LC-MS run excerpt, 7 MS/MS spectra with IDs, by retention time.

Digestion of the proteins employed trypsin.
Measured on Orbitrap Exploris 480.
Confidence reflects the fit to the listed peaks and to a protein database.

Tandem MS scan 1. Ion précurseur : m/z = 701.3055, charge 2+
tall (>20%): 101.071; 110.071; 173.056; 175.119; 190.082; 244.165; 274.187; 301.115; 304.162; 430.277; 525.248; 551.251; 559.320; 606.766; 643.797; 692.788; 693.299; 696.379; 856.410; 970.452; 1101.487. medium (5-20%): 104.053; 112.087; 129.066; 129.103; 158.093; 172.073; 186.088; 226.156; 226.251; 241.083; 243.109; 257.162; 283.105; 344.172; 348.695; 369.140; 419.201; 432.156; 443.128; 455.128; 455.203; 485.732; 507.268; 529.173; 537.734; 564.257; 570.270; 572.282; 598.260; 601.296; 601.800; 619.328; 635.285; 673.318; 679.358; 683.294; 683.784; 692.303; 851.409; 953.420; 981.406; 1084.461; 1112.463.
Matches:
#1 N(deam)GQMNC(cam)HEGVVR, probability 98%
Modifications: deamidation on N1 and carbamidomethylation on C6 | Bonds covered: 10 of 11 | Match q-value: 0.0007
Interpreted peaks: immonium Q (101.07) | immonium M (104.05) | immonium H (110.07) | immonium R-NH3 (112.09) | y1-NH3 (158.09) | b2 (173.06) | y1 (175.12) | GQ internal (186.09) | y2-NH3 (257.16) | y2 (274.19) | b3-H2O (283.11) | b3 (301.12) | y6++ (348.70) | y4 (430.28) | b4 (432.16) | y8++ (485.73) | b5-NH3 (529.17) | y9++ (551.25) | y5 (559.32) | y10-NH3++ (606.77) | y11++ (643.80) | y6-NH3 (679.36) | p-H2O++ (692.30) | p-NH3++ (692.79) | y6 (696.38) | y7 (856.41) | y8-NH3 (953.42) | y8 (970.45) | y9-NH3 (1084.46) | y9 (1101.49)

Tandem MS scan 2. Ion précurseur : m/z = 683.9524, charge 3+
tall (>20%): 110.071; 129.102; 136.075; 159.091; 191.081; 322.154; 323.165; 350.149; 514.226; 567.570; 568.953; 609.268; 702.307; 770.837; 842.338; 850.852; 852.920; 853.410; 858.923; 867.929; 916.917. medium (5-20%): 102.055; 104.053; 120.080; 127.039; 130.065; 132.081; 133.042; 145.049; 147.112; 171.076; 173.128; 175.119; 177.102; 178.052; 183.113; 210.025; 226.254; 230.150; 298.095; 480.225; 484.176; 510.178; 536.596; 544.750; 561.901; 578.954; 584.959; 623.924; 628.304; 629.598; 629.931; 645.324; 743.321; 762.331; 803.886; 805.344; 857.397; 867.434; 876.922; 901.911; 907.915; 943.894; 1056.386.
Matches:
#1 YWC(cam)HWEEAQN(deam)GRC(cam)PR, probability 99%
Modifications: carbamidomethylation on C3, deamidation on N10 and carbamidomethylation on C13 | Bonds covered: 9 of 14
Interpreted peaks: immonium E (102.06) | immonium H (110.07) | immonium C(cam) (133.04) | immonium Y (136.08) | immonium W (159.09) | y1 (175.12) | C(cam)H internal (298.10) | a2 (322.15) | y5++ (323.17) | b2 (350.15) | y8++ (480.23) | WC(cam)H internal (484.18) | b3 (510.18) | y12+++ (514.23) | y9++ (544.75) | y13+++ (567.57) | y10++ (609.27) | y14+++ (629.60) | y14+++ M+1 (629.93) | y5 (645.32) | y11++ (702.31) | y6-NH3 (743.32) | y12-NH3++ (762.33) | y12++ (770.84) | y13-NH3++ (842.34) | y13++ (850.85) | y14++ (943.89)

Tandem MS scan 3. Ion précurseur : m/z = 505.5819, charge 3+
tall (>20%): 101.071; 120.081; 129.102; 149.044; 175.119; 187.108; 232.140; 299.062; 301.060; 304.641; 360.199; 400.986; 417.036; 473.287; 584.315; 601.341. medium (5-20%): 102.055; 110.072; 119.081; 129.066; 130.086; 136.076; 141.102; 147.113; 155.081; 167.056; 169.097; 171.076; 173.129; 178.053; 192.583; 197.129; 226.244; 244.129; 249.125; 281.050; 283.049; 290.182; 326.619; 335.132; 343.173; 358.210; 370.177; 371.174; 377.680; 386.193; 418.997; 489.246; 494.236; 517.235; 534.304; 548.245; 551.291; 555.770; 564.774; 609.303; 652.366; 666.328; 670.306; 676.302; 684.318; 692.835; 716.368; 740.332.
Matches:
#1 KGSNFQLDQLQGR, carrying an aluminium ion in place of three protons (+23.958 Da) at an undetermined site, probability 90%
Interpreted peaks: immonium Q (101.07) | immonium F (120.08) | b2-NH3 (169.10) | y1 (175.12) | y2 (232.14) | y3-NH3 (343.17) | y3 (360.20) | y4 (473.29) | b5-NH3 (517.24) | y9-H2O++ (555.77) | y9++ (564.77) | y5-NH3 (584.32) | y5 (601.34) | y6 (740.33)

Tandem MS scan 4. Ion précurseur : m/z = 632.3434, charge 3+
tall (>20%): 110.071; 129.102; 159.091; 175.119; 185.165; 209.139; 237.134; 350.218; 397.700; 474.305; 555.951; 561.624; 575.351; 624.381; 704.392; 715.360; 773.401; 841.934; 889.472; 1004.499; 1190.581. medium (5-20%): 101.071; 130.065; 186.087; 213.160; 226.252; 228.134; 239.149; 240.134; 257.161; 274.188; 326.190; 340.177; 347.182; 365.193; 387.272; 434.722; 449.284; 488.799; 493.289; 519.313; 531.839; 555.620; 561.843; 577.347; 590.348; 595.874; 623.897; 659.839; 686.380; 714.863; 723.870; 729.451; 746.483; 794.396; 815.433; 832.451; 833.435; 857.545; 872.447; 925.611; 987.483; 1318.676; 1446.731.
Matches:
#1 LVHVQKWN(deam)GQETSLVR, probability 99%
Modifications: deamidation on N8 | Bonds covered: 14 of 15 | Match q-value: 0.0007
Interpreted peaks: immonium Q (101.07) | immonium H (110.07) | immonium W (159.09) | y1 (175.12) | a2 (185.17) | GQ internal (186.09) | VH-CO internal (209.14) | b2 (213.16) | VQ internal (228.13) | VH internal (237.13) | y2-NH3 (257.16) | y2 (274.19) | b3 (350.22) | HVQ internal (365.19) | y3 (387.27) | b4 (449.28) | y4 (474.31) | HVQK internal (493.29) | y14+++ (561.62) | y5 (575.35) | b5 (577.35) | y11++ (659.84) | y6-H2O (686.38) | y6 (704.39) | y12-H2O++ (714.86) | y12-NH3++ (715.36) | y12++ (723.87) | y13++ (773.40) | y7 (832.45) | y14++ (841.93) | y8-NH3 (872.45) | y8 (889.47) | y9-NH3 (987.48) | y9 (1004.50) | y10 (1190.58) | y11 (1318.68) | y12 (1446.73)

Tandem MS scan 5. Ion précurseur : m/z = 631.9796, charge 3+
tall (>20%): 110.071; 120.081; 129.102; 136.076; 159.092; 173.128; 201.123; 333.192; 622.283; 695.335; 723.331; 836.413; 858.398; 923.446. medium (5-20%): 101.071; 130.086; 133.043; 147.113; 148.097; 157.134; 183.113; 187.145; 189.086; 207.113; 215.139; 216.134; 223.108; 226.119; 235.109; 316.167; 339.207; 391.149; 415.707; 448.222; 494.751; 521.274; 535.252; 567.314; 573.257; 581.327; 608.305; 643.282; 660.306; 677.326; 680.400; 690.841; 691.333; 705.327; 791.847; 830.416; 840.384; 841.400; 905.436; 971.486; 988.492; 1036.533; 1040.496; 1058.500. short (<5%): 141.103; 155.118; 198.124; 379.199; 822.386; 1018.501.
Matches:
#1 SKYAASSYLSLTSSDWK, probability 99%
Modifications: none | Bonds covered: 14 of 16 | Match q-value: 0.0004
Interpreted peaks: y1-H2O (129.10) | y1-NH3 (130.09) | immonium Y (136.08) | y1 (147.11) | immonium W (159.09) | LS-CO internal (173.13) | LS-H2O internal (183.11) | LT-CO internal (187.15) | TS internal (189.09) | b2-H2O (198.12) | LS internal (201.12) | YA-CO internal (207.11) | LT internal (215.14) | b2 (216.13) | YA internal (235.11) | y2-NH3 (316.17) | y2 (333.19) | b3 (379.20) | TSSD internal (391.15) | y3 (448.22) | b5 (521.27) | y4 (535.25) | b6 (608.31) | y5 (622.28) | b7-H2O (677.33) | b7 (695.34) | y6-H2O (705.33) | y6 (723.33) | y7 (836.41) | b8-H2O (840.38) | b8 (858.40) | y8-H2O (905.44) | y8 (923.45) | b9 (971.49) | y9 (1036.53) | b10-H2O (1040.50)

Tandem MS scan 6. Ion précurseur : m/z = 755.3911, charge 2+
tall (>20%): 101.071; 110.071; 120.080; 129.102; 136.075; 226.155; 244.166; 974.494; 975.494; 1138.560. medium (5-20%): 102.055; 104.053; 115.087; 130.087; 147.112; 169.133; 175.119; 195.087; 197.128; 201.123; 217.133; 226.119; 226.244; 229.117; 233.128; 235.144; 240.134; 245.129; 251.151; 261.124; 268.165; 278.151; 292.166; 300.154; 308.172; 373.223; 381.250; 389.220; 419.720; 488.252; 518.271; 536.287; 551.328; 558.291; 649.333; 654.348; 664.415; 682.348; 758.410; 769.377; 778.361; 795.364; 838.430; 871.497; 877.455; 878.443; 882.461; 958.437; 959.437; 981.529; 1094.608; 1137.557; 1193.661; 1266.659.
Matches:
#1 FPKYPVEPFTER, probability 99%
Modifications: none | Bonds covered: 5 of 11 | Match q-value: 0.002
Interpreted peaks: immonium E (102.06) | immonium F (120.08) | immonium Y (136.08) | y1 (175.12) | a2 (217.13) | b2 (245.13) | b3 (373.22) | PKY internal (389.22) | b4-H2O (518.27) | b4 (536.29) | y5 (649.33) | y8 (974.49) | y9 (1137.56)

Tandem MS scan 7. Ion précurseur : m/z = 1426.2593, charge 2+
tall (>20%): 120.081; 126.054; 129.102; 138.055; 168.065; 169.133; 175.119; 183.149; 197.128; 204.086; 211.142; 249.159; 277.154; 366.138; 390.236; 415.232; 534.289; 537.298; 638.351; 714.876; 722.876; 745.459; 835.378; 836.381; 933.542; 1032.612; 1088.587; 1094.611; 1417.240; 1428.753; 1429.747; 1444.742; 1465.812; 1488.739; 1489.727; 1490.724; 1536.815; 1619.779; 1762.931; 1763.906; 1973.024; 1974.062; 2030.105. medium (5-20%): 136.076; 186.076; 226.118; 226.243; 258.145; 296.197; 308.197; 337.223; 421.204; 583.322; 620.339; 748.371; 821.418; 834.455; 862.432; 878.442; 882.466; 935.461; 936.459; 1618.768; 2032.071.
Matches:
#1 EKYLTWGPLPEAGQSVTTFAVTSVLR as its M+1 isotope, probability 90%
Modifications: none | Bonds covered: 11 of 25 | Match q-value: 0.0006
Interpreted peaks: immonium F (120.08) | immonium Y (136.08) | y1 (175.12) | b2 (258.15) | PLP internal (308.20) | b3 (421.20) | b4 (534.29) | y7 (745.46) | b6 (821.42) | b7 (878.44) | b9 (1088.59) | y10 (1094.61) | p-NH3++ (1417.24) | y14 (1465.81) | y15 (1536.82) | y17 (1762.93) | y20 (2030.11)